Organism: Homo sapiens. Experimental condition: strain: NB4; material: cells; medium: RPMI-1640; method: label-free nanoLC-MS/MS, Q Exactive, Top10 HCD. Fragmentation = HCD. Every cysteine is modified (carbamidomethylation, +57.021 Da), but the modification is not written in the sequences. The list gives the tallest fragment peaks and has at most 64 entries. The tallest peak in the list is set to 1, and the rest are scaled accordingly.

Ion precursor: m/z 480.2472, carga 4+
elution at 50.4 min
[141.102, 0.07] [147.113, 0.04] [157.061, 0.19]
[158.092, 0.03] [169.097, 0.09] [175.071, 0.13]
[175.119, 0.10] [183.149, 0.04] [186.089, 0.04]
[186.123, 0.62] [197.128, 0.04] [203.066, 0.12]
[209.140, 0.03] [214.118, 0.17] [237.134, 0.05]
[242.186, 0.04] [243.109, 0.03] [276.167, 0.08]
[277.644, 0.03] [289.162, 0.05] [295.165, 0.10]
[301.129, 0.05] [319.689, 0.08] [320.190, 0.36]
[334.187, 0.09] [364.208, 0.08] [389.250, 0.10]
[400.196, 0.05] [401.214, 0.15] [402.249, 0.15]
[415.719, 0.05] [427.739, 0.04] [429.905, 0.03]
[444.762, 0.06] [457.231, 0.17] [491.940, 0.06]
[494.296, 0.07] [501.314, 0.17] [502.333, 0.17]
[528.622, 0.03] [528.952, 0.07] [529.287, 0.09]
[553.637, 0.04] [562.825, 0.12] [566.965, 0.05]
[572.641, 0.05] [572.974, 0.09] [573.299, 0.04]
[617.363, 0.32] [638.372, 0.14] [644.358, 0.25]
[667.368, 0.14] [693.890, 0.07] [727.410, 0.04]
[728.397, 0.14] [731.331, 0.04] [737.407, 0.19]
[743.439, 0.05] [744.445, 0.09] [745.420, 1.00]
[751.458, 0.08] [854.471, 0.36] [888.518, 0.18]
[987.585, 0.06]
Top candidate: SDGGQSVYHVHLHVLGGR (0.99)
Formula: C83H128N28O25
Calculated mass: 1916.9605 Da
From protein: Adenosine 5'-monophosphoramidase HINT1 (HINT1, P49773)
Location: 102-119
Taxon: Homo sapiens
Order taken from the database: S1-D2, G4-Q5
Peaks accounted for:
158.092 → y1-17
175.071 → a2
175.119 → y1
203.066 → b2
243.109 → int GGQ
289.162 → y3
319.689 → y6^2+
400.196 → int VYH
402.249 → y4
429.905 → y11^3+
444.762 → y8^2+
491.940 → y13^3+
494.296 → y9^2+
501.314 → y5
553.637 → y15^3+
562.825 → y10^2+
572.641 → y16^3+
572.974 → y16^3+ 13C
638.372 → y6
644.358 → y11^2+
693.890 → y12^2+
728.397 → y13-18^2+
737.407 → y13^2+
751.458 → y7
888.518 → y8
987.585 → y9